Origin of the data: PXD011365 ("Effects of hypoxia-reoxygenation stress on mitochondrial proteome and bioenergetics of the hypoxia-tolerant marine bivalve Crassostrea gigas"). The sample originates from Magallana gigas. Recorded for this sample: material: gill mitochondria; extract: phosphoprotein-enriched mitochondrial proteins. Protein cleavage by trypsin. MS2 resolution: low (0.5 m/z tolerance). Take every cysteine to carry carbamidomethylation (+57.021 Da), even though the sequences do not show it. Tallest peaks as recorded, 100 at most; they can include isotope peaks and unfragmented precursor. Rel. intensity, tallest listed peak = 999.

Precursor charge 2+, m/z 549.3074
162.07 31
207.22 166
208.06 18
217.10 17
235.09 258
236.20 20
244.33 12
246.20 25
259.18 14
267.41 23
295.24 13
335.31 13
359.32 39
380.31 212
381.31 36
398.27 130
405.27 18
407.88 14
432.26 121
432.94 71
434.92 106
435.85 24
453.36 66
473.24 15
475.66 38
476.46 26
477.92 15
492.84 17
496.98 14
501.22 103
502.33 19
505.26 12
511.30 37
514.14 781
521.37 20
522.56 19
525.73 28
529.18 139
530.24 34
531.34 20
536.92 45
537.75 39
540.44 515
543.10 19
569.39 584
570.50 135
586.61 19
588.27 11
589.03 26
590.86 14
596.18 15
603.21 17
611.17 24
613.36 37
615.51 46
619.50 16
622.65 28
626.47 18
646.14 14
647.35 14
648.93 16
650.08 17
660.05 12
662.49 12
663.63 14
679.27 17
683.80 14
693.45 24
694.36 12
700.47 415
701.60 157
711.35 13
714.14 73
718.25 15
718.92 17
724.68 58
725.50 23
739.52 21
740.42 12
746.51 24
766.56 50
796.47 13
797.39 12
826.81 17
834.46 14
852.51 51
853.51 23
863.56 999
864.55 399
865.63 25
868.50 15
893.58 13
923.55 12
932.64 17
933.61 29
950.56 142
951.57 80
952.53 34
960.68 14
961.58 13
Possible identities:
  FSYMPIIVK (prob. 99%)
Chemical formula: C54H84N10O12S; Monoisotopic mass: 1096.5991 Da; Error: +1.1 ppm; Share of listed intensity explained: 66%; Bonds covered: 7 of 8; Neutral mass: 1096.600 Da; Order not shown by the fragments: P5-I6
Assigned peaks: 207.22 is a2+, 235.09 is b2+, 246.20 is y2+, 359.32 is y3+, 380.31 is b3-H2O+, 381.31 is b3-H2O+ 13C, 398.27 is b3+, 432.26 is y7++, 501.22 is a4+, 511.30 is b4-H2O+, 529.18 is b4+, 530.24 is b4+ 13C, 540.44 is precursor-H2O++, 569.39 is y5+, 570.50 is y5+ 13C, 700.47 is y6+, 701.60 is y6+ 13C, 739.52 is b6+, 740.42 is b6+ 13C, 852.51 is b7+, 853.51 is b7+ 13C, 863.56 is y7+, 864.55 is y7+ 13C, 950.56 is y8+, 951.57 is b8+, 952.53 is b8+ 13C